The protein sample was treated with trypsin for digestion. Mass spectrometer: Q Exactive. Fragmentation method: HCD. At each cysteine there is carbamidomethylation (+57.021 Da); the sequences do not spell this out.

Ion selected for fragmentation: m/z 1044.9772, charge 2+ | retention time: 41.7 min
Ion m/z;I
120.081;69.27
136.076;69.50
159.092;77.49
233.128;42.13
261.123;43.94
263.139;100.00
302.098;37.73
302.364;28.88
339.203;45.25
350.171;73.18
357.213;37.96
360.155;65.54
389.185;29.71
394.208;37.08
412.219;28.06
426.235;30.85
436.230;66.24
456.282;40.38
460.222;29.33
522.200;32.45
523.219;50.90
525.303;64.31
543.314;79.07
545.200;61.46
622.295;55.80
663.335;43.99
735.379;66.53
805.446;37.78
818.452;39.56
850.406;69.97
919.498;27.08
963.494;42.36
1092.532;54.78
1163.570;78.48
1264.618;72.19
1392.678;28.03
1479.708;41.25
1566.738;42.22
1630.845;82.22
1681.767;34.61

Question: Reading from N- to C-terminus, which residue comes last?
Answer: R, that is, arginine.

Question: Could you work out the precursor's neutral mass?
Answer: It is 2087.940 Da, since (m/z − 1.00728) × 2 gives that value.

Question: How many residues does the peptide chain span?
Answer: 18 residues in total.

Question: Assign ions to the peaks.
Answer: 436.23 (y3 +FNR), 622.30 (y5 +AD), 735.38 (y6 +I), 850.41 (y7 +D), 963.49 (y8 +I), 1092.53 (y9 +E), 1163.57 (y10 +A), 1264.62 (y11 +T), 1392.68 (y12 +Q), 1479.71 (y13 +S), 1566.74 (y14 +S), 1681.77 (y15 +D), 261.12 (b2 +YP), 523.22 (b4 +FD), 233.13 (a2), 360.16 (PFD internal), 120.08 (imm(F)), 136.08 (imm(Y))

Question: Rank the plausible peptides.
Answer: YPFDSSQTAEIDIADFNR
Estimated probability: 99%

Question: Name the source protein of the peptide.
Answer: IcmF protein (icmF, O54529), residues 765 to 782 (not unique: other genes encoding it, 4).